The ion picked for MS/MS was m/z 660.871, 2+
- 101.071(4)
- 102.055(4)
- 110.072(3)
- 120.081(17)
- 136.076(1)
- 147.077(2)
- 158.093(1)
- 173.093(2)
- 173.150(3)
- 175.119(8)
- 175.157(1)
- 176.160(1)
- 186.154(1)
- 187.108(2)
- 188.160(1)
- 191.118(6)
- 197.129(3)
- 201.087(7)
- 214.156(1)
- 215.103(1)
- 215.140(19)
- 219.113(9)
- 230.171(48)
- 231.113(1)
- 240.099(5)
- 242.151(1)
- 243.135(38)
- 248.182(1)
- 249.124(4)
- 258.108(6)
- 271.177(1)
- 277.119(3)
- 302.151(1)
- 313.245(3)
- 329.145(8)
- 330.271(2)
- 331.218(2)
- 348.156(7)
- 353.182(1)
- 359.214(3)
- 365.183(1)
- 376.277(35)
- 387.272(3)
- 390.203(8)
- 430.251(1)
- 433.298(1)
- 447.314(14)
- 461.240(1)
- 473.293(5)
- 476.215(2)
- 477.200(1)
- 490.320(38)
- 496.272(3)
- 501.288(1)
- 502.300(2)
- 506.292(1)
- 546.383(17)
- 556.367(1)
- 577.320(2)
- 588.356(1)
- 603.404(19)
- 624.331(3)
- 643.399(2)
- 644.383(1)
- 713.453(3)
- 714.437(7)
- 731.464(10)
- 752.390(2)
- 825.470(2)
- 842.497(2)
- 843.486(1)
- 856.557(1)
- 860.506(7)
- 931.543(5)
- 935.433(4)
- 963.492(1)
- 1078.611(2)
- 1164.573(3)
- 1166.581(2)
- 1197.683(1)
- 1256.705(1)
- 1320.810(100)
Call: IEFAEQINK(+229.16)
Confidence: 0.99
Modifications: a TMT 6/10/11-plex tag on K9 | Monoisotopic mass: 1319.7288 Da | Source protein: Pinin (PNN, Q9H307) | Location: 272-280 | Species: Homo sapiens | Precursor neutral mass: 1319.727 Da
What each peak is:
- imm Q, 101.071
- imm E, 102.055
- imm F, 120.081
- a2, 215.140
- tag ion, 230.171
- b2, 243.135
- AEQ internal, 329.145
- EFA internal, 348.156
- y1, 376.277
- b3, 390.203
- b4, 461.240
- y2-NH3, 473.293
- FAEQ internal, 476.215
- EFAE internal, 477.200
- y2, 490.320
- y3, 603.404
- y4-H2O, 713.453
- y4-NH3, 714.437
- y4, 731.464
- y5-H2O, 842.497
- y5-NH3, 843.486
- y5, 860.506
- y6, 931.543
- y7, 1078.611

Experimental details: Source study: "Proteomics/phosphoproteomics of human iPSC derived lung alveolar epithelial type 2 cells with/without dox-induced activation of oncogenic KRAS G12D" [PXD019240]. Organism: Homo sapiens. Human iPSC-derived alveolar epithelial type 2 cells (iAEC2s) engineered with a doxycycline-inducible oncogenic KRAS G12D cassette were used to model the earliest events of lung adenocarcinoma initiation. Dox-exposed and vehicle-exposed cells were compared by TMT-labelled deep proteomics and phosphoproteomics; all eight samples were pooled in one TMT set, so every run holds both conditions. Experimental condition: strain: iPSC line with NKX2-1 GFP and SFTPC tdTomato reporters; material: iPSC-derived alveolar epithelial type 2 cells; genotype: doxycycline-inducible KRAS G12D in AAVS1; extract: whole proteome; tmt mix: doxycycline vs vehicle. Peptides were produced with trypsin as the protease. Tandem mass spectra were obtained on Q Exactive HF-X. Multiply charged fragments may be listed at their singly charged m/z, since the data were charge-deconvoluted.